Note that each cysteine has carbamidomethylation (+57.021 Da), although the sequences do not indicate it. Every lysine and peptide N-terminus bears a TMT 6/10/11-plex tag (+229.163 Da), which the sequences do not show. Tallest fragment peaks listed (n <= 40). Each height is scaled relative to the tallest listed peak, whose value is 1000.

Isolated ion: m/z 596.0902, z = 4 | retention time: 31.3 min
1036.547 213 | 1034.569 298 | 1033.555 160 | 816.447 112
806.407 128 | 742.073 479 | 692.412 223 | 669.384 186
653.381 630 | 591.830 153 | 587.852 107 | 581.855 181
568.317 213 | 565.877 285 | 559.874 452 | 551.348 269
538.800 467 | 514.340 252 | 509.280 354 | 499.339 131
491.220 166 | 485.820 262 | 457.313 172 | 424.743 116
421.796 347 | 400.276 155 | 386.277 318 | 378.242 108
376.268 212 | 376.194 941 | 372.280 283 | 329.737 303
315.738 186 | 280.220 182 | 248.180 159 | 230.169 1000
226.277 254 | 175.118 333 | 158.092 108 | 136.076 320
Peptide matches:
1) KALAAGGYDVEKN(deam)NSR, 0.98
Modified residues: deamidation on N13
Error: -0.1 ppm
Protein: Histone H1.5 (H1-5, P16401)
Species: Homo sapiens
Observed mass: 2380.332 Da
Peak annotations:
1036.547 213 [none] | 1034.569 298 [none] | 1033.555 160 [none] | 816.447 112 [none]
806.407 128 [none] | 742.073 479 [none] | 692.412 223 [none] | 669.384 186 [b13³⁺]
653.381 630 [b9²⁺] | 591.830 153 [precursor-NH3⁴⁺] | 587.852 107 [none] | 581.855 181 [none]
568.317 213 [none] | 565.877 285 [none] | 559.874 452 [none] | 551.348 269 [none]
538.800 467 [y7²⁺] | 514.340 252 [b7²⁺] | 509.280 354 [none] | 499.339 131 [none]
491.220 166 [y4] | 485.820 262 [b6²⁺] | 457.313 172 [b5²⁺] | 424.743 116 [y5²⁺]
421.796 347 [b4²⁺] | 400.276 155 [none] | 386.277 318 [b3²⁺] | 378.242 108 [none]
376.268 212 [none] | 376.194 941 [y3] | 372.280 283 [none] | 329.737 303 [b2²⁺]
315.738 186 [none] | 280.220 182 [none] | 248.180 159 [none] | 230.169 1000 [cleaved tag]
226.277 254 [none] | 175.118 333 [y1] | 158.092 108 [y1-NH3] | 136.076 320 [immonium Y]

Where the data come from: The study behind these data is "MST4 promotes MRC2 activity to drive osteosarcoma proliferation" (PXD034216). Taxon: Homo sapiens. Conditions of this sample: strain: SaOS-2; material: osteosarcoma cells; tmt mix: MST4 overexpression and empty vector control, three replicates each. Enzymatic digestion was performed using trypsin. Fragment spectra were generated by HCD and measured on Orbitrap Fusion.